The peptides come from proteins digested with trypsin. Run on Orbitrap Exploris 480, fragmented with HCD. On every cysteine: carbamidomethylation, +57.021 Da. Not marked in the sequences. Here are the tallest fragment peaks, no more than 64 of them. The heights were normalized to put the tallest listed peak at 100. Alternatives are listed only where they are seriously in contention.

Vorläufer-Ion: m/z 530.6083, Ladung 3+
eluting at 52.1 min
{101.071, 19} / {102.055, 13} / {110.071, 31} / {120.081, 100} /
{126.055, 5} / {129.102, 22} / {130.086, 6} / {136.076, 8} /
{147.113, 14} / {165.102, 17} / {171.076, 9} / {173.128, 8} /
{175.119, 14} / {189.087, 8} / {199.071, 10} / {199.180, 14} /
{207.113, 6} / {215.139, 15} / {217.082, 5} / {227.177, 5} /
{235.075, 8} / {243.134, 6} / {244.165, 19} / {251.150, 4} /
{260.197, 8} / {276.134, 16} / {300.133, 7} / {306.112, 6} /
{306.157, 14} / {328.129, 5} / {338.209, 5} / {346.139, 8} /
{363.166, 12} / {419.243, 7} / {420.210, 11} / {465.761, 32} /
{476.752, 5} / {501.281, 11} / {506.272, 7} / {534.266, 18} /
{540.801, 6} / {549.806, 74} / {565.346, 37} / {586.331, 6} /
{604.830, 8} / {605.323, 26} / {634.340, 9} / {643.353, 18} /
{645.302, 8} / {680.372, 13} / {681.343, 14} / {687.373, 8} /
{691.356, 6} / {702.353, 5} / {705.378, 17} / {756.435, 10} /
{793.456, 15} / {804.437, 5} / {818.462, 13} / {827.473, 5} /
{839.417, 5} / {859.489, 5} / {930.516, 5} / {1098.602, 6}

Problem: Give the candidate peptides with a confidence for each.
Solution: ESFQPAHIDPAHLK
Certainty: confident, 99%

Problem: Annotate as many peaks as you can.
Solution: immonium Q at 101.071 | a1+ at 102.055 | immonium H at 110.071 | immonium F at 120.081 | y1-H2O+ at 129.102 | y1-NH3+ at 130.086 | y1+ at 147.113 | a2+ at 189.087 | b2-H2O+ at 199.071 | b2+ at 217.082 | HI internal at 251.150 | y2+ at 260.197 | FQ internal at 276.134 | PAH internal at 306.157 | b3-H2O+ at 346.139 | SFQ internal at 363.166 | PAHI internal at 419.243 | y8++ at 465.761 | y9++ at 501.281 | PAHID internal at 534.266 | y10-H2O++ at 540.801 | y10++ at 549.806 | y5+ at 565.346 | y11-H2O++ at 604.830 | y11-NH3++ at 605.323 | y6+ at 680.372 | y12++ at 687.373 | y7+ at 793.456 | y8+ at 930.516 | y10+ at 1098.602

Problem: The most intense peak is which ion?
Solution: The peak at m/z 120.081 is the ion immonium F, which here means the immonium ion of phenylalanine.

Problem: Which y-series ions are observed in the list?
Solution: y1, y2, y5, y6, y7, y8, y9, y10 and y12.

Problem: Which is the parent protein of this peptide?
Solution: Formate-dependent phosphoribosylglycinamide formyltransferase (purT, Q8A9W1, Bacteroides thetaiotaomicron), residues 222 to 235; number of other genes with the same peptide: 4.